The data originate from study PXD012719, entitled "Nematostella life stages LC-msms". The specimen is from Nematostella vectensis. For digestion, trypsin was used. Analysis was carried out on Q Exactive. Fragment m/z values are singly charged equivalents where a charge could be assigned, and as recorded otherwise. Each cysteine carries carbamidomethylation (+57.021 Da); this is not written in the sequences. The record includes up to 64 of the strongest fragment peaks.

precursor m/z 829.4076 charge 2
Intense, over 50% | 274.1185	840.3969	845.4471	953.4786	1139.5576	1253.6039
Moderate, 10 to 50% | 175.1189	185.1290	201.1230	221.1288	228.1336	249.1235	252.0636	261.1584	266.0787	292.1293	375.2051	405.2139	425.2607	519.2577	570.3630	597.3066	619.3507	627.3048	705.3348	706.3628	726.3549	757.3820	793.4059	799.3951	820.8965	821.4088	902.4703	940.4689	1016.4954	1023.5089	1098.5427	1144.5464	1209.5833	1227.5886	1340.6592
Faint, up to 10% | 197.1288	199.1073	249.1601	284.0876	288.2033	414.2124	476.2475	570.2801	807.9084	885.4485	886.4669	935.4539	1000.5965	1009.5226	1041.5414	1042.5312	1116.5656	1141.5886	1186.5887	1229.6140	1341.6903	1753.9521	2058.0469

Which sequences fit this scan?
(+43.01)-TFLNWINEGDHLR
Assignment confidence: 0.90
Alternative assignments: none close

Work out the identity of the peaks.
ion	m/z
y1	175.1189
LN internal	228.1336
FL internal	261.1584
b2-H2O	274.1185
y2	288.2033
b2	292.1293
FLN internal	375.2051
b3	405.2139
LNW internal	414.2124
y3	425.2607
b4	519.2577
y9^2+	570.2801
y5	597.3066
y10^2+	627.3048
b5	705.3348
y6	726.3549
y12^2+	757.3820
precursor-NH3^2+	820.8965
y7	840.3969
y8	953.4786
y9	1139.5576
y10	1253.6039

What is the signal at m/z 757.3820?
Peak at m/z 757.3820, assigned y12^2+: the last 12 residues (FLNWINEGDHLR), charge 2+.

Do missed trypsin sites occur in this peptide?
Missed sites: 0.

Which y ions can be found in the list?
y1, y2, y3, y5, y6, y7, y8, y9, y10 and y12.